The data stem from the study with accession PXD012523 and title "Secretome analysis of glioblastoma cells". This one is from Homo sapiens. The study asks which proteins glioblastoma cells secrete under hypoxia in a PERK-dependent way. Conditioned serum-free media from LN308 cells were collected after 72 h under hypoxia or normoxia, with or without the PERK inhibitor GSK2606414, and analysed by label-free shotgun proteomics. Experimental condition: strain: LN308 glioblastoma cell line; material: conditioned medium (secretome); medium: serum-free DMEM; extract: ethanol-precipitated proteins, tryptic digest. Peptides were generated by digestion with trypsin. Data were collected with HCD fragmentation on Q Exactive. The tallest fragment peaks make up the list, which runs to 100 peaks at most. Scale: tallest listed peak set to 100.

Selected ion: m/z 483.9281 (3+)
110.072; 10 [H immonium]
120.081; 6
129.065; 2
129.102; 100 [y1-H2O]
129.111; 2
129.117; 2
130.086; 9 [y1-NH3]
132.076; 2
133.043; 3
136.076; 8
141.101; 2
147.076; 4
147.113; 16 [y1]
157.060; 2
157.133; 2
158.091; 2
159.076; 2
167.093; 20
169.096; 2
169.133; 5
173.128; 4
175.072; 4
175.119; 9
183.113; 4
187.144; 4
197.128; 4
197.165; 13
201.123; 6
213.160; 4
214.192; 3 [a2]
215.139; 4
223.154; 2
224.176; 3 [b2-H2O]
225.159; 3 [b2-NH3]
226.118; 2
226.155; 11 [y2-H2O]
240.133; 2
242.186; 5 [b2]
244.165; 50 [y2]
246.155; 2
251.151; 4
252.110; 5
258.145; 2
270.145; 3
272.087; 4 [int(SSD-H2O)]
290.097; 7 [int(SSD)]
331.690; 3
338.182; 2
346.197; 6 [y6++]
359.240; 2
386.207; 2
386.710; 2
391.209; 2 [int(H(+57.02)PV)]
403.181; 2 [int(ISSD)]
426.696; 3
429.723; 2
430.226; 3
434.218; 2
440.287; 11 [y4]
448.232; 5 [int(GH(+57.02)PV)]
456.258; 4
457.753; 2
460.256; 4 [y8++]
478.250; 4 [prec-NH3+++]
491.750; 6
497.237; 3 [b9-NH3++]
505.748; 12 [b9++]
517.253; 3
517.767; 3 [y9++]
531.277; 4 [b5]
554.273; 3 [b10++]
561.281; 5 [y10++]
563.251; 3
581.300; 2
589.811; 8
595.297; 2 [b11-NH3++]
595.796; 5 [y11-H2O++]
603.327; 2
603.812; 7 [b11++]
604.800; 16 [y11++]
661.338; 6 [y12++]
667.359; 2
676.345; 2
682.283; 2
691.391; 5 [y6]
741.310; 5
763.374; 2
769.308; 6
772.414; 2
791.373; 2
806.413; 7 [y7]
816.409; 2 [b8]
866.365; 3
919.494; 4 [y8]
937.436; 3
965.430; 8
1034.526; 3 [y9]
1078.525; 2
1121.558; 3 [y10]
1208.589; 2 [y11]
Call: KISSDLDGH(+57.02)PVPK (0.90)
Calculated mass: 1448.7623 Da | Intensity explained: 60% | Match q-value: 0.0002 | Protein: Transketolase (TKT, P29401) | Protein positions: 102-114 | Species: Homo sapiens | Measured neutral mass: 1448.762 Da